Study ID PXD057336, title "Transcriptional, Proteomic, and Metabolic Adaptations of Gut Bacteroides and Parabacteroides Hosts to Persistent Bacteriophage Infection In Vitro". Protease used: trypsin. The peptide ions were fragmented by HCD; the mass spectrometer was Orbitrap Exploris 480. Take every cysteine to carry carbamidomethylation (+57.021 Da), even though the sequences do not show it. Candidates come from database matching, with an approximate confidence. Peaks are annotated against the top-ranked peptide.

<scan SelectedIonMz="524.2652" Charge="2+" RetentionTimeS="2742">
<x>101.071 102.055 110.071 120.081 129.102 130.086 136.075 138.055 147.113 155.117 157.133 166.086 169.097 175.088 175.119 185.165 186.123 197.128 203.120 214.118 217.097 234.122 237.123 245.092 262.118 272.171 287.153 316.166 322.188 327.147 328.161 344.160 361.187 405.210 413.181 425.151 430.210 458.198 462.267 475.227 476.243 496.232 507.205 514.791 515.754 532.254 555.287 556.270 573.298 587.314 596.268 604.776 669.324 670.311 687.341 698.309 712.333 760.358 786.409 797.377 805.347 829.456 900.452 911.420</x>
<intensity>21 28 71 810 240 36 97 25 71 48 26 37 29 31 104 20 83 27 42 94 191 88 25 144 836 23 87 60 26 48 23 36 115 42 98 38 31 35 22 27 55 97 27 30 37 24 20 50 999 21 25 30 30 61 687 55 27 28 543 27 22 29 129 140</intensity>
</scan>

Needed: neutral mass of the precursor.
The neutral mass is 1046.516 Da, from (m/z − 1.00728) × 2.

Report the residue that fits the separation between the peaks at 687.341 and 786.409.
The observed gap, 99.068, agrees with the residue mass of valine (V), 99.068.

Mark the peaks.
mz,ion
175.119,y1
405.210,y3
476.243,y4
573.298,y5
287.153,y5++
687.341,y6
786.409,y7
900.452,y8
262.118,b2
361.187,b3
475.227,b4
555.287,y5-H2O
556.270,y5-NH3
669.324,y6-H2O
670.311,y6-NH3
245.092,b2-NH3
344.160,b3-NH3
458.198,b4-NH3
234.122,a2
515.754,precursor-NH3++
169.097,PA internal
186.123,NV-CO internal
214.118,NV internal
328.161,NVN internal
102.055,E immonium
120.081,F immonium

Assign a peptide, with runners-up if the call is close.
FNVNPATER
Estimated confidence: almost certain, 99%

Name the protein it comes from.
beta-galactosidase (lacZ_15, A0A6N2X1W8, Bacteroides intestinalis), residues 63 to 71 (shared; other genes: 2).

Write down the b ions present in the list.
b2, b3 and b4.